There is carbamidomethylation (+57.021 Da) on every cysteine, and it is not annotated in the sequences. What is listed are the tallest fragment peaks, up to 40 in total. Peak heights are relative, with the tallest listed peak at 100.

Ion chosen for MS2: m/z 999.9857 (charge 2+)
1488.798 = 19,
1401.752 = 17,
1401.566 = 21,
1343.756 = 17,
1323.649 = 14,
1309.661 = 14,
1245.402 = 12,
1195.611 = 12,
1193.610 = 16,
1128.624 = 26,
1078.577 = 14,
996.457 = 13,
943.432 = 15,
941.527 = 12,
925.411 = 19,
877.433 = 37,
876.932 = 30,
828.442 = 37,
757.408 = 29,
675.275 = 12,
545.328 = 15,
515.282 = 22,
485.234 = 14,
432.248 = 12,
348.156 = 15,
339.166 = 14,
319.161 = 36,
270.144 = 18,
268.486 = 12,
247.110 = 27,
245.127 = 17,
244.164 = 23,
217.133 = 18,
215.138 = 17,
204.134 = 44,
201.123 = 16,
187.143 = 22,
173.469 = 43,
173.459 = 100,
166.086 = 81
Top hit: VM[Oxidation]PFWEDHIAPDLLDGK
Match probability: 0.99
Mods: oxidation on M2
Matched intensity: 34%
Bond coverage: 10 of 16
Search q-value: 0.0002
Precursor neutral mass: 1997.957 Da
Residues whose order the peaks leave open: V1-M2, P3-E6, P11-D12, G16-K17
Identified fragments:
- y2, 204.134
- y8, 828.442
- y15^2 13C, 877.433
- y3, 319.161
- y15^2, 876.932
- y7, 757.408
- b2, 247.110
- y11, 1193.610
- y5, 545.328
- y10, 1078.577
- internal PFWED, 675.275
- y9, 941.527
- y4, 432.248

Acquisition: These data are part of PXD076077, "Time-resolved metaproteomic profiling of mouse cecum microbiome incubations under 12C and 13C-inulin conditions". For digestion, trypsin was used. Acquisition: HCD on Orbitrap Fusion.